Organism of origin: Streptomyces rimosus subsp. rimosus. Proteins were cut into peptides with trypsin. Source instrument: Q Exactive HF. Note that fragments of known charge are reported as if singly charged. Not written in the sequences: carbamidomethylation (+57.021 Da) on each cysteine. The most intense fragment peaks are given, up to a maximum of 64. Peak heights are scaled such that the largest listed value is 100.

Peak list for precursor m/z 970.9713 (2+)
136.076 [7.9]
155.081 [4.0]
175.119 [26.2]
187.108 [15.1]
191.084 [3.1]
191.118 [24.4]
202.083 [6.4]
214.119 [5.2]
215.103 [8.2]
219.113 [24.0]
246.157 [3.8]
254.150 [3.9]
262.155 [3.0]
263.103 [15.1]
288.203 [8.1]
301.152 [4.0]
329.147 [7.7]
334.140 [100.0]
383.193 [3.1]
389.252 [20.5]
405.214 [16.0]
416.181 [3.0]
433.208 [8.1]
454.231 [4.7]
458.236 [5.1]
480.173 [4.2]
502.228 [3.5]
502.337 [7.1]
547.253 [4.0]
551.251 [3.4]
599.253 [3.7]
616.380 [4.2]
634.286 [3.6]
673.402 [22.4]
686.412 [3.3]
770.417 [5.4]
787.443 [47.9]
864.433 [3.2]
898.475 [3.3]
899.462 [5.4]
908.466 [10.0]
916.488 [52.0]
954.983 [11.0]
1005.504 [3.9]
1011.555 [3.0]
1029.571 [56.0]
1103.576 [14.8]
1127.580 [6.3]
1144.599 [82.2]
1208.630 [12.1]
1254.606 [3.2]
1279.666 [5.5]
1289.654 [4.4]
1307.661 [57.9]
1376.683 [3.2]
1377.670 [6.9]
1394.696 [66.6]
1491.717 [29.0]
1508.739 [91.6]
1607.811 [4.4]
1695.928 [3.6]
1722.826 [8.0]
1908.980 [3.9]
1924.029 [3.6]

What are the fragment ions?
- 136.08: imm. Y
- 175.12: y1
- 187.11: int DV-CO
- 191.12: a2
- 202.08: int NS
- 214.12: int VN
- 215.10: int DV
- 219.11: b2
- 263.10: int FD
- 288.20: y2
- 301.15: int VNS
- 329.15: int DVN
- 334.14: b3
- 389.25: y3
- 405.21: a4
- 416.18: int DVNS
- 433.21: b4
- 480.17: int NSYD
- 502.34: y4
- 547.25: b5
- 616.38: y5
- 634.29: b6
- 673.40: y6
- 770.42: y7-NH3
- 787.44: y7
- 898.48: y8-H2O
- 899.46: y8-NH3
- 916.49: y8
- 1011.56: y9-H2O
- 1029.57: y9
- 1127.58: y10-NH3
- 1144.60: y10
- 1289.65: y11-H2O
- 1307.66: y11
- 1376.68: y12-H2O
- 1377.67: y12-NH3
- 1394.70: y12
- 1491.72: y13-NH3
- 1508.74: y13
- 1607.81: y14
- 1722.83: y15

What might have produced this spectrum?
AFDVNSYDLENGNLTIR
Certainty: 0.99